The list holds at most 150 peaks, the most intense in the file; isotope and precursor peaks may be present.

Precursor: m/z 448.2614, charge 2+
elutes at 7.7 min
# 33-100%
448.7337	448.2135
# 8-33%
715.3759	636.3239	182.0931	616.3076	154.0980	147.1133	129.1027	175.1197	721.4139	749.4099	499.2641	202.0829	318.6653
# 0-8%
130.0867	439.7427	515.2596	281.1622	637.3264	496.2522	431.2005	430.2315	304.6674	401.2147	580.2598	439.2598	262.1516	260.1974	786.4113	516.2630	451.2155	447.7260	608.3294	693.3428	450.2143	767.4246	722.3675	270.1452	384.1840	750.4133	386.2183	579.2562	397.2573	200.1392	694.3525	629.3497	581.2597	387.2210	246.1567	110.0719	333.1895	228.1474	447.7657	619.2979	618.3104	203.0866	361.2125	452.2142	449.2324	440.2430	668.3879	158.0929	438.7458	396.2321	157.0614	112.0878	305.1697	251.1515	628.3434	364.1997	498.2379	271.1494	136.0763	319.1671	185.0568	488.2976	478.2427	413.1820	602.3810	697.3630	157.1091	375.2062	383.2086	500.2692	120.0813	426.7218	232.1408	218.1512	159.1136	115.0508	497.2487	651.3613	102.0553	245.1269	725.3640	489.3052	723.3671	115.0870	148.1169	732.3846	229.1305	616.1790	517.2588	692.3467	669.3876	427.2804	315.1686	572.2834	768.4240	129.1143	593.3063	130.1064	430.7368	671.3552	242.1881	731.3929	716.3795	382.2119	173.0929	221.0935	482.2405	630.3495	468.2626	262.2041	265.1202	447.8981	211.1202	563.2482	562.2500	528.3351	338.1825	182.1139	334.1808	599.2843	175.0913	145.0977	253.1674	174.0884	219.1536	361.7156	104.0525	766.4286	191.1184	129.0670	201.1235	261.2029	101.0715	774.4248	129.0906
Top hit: NIRDHIK
Probability correct: 90%
Modifications: none
Chemical formula: C38H66N14O11
Calculated mass: 894.5035 Da
Precursor mass error: +5.2 ppm
Matched intensity: 26%
Cleavages seen: 4 of 6
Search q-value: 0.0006
Protein match: Translation initiation factor 2 subunit alpha (aIF2 alpha, Q6LWK2)
Measured neutral mass: 894.508 Da
Stretches of unproven order: N1-I2, R3-D4
Fragment annotation:
110.0719 → H immonium
112.0878 → R-NH3 immonium
129.1027 → y1-H2O
129.1143 → R immonium
130.0867 → y1-NH3
130.1064 → y1-H2O M+1
147.1133 → y1
148.1169 → y1 M+1
200.1392 → a2
242.1881 → y2-H2O
260.1974 → y2
261.2029 → y2 M+1
318.6653 → b5²⁺
319.1671 → b5²⁺ M+1
375.2062 → b6²⁺
397.2573 → y3
439.2598 → precursor-H2O²⁺
439.7427 → precursor-NH3²⁺
440.2430 → precursor-NH3²⁺ M+1
482.2405 → b4-NH3
499.2641 → b4
500.2692 → b4 M+1
608.3294 → a5
618.3104 → b5-H2O
619.2979 → b5-NH3
636.3239 → b5
637.3264 → b5 M+1
651.3613 → y5-NH3
668.3879 → y5
669.3876 → y5 M+1
721.4139 → a6
731.3929 → b6-H2O
732.3846 → b6-NH3
749.4099 → b6
750.4133 → b6 M+1
Likely also present: SNIEGM[+15.9949]AR, 2+, precursor 447.21. Ions: y1 175.1197, b2 202.0829, y2 246.1567, b3 315.1686, y4 450.2143, y5 579.2562, y6 692.3467

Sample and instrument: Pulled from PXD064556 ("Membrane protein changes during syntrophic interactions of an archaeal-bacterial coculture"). Species in the dataset: Nitratidesulfovibrio vulgaris str. Hildenborough and Methanococcus maripaludis S2. Experimental condition: material: whole cells; medium: CCMA medium, anaerobic, 37 °C; time: stationary phase. Enzyme used for proteolysis: trypsin. Run on Orbitrap Exploris 480, fragmented with HCD.